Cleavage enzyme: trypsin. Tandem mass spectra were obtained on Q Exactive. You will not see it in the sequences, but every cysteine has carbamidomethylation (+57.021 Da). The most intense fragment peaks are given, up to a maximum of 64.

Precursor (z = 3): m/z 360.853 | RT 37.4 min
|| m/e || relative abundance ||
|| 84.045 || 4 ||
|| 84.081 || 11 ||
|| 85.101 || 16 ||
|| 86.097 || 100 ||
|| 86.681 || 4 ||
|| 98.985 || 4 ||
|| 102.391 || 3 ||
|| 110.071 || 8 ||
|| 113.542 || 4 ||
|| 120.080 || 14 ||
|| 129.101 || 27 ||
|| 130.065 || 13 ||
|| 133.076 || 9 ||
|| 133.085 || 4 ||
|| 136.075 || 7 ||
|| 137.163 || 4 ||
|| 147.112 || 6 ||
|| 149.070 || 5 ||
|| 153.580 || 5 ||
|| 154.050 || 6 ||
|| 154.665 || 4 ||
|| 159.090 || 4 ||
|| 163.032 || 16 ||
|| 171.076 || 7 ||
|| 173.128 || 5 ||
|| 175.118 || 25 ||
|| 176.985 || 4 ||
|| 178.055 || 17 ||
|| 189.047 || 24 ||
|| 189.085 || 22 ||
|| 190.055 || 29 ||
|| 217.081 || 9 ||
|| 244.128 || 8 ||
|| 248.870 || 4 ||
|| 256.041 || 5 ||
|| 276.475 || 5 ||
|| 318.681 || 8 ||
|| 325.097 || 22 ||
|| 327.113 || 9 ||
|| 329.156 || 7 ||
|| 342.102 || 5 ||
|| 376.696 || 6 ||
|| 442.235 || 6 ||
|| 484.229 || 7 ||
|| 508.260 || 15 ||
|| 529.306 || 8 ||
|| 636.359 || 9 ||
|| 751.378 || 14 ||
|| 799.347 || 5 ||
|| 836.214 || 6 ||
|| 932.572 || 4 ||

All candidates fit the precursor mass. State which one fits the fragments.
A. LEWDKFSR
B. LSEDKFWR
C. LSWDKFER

(B)
b and y ions matched in the spectrum: 2 for A, 6 for B and 2 for C.

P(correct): 99%
Annotated peaks:
y1 175.118
y3 508.260
y4 636.359
y4(2+) 318.681
y5 751.378
y7(2+) 484.229
a2 173.128
immonium E-H2O 84.045
immonium K-NH3 84.081
immonium L/I 86.097
immonium F 120.080
immonium W 159.090